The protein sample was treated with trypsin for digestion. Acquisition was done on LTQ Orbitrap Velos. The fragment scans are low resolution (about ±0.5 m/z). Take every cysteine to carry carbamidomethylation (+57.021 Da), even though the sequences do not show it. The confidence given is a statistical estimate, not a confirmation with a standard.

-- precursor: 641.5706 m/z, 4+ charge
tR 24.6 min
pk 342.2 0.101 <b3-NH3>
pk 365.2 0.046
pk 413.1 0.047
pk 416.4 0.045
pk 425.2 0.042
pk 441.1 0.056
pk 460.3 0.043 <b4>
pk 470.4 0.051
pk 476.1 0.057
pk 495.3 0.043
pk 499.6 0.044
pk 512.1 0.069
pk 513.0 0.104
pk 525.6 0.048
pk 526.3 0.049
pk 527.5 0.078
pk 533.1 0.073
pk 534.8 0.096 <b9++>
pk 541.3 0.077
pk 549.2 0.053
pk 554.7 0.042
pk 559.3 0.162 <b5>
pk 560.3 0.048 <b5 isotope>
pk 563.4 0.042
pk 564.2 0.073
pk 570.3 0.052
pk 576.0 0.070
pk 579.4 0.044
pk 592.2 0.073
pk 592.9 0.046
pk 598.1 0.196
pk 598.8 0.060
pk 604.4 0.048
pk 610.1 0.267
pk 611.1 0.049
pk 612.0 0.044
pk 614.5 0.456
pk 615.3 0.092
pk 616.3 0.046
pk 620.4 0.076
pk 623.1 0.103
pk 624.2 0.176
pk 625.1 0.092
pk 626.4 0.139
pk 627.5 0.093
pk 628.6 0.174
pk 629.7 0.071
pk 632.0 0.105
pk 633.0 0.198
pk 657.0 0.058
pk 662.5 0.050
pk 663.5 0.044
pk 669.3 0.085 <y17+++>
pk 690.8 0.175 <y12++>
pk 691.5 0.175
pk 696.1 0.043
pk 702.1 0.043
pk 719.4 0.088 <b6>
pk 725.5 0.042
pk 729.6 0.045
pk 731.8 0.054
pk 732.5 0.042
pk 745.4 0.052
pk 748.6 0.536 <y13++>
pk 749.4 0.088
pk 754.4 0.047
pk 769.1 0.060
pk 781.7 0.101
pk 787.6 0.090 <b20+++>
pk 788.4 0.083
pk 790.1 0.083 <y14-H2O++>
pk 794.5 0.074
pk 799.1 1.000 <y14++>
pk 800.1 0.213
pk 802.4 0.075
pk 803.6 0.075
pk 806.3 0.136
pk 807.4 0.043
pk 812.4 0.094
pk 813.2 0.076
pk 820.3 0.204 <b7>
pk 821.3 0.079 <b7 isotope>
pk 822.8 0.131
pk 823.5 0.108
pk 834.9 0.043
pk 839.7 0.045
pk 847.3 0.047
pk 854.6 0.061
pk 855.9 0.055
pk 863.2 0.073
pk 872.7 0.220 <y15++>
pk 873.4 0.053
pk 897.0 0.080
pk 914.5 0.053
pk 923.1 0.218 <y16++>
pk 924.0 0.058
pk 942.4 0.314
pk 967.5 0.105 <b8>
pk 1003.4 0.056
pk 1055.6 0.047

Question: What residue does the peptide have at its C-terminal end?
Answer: K (lysine).

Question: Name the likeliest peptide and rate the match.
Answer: {"KTETVCTFTDGALVQHQKWEGK": "99%"}

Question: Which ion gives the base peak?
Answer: The peak at m/z 799.1 is the ion y14++, which here means the last 14 residues (TDGALVQHQKWEGK), charge 2+.

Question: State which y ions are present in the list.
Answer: y12, y13, y14, y15, y16 and y17.

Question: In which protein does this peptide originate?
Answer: Fatty acid-binding protein 5 (Fabp5, P55053), residues 82 to 103.